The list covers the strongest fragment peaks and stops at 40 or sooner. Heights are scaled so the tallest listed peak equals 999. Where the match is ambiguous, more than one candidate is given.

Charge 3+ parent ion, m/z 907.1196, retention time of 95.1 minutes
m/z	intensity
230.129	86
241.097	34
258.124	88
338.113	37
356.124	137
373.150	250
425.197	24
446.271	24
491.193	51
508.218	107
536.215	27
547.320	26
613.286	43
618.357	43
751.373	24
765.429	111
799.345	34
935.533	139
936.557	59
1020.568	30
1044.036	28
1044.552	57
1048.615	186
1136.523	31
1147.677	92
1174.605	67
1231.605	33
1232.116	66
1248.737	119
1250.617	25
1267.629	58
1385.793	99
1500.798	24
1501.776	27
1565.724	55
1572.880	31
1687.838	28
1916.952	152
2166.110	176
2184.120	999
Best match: WADYPGITEDADHTVLGIFATGLTR - 0.99
Modified residues: none
Chemical formula: C123H183N31O39
Calculated monoisotopic mass: 2718.3289 Da
Intensity explained: 78%
Bond coverage: 15 of 24
Organism: Sordaria macrospora
Precursor neutral mass: 2718.337 Da
Interpreted peaks: 446.27 y4, 547.32 y5, 618.36 y6, 765.43 y7, 935.53 y9, 1048.62 y10, 1147.68 y11, 1248.74 y12, 1385.79 y13, 1500.80 y14, 1916.95 y18, 1044.04 y20^2+, 2184.12 y21, 1231.61 y23^2+, 258.12 b2, 373.15 b3, 536.22 b4, 2166.11 y21-H2O, 230.13 a2, 508.22 a4, 613.29 int(PGITED), 1232.12 y23^2+ 13C

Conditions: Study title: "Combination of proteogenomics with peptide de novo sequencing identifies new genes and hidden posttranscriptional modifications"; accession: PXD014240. Material from Sordaria macrospora was analysed. Proteolysis was carried out with trypsin.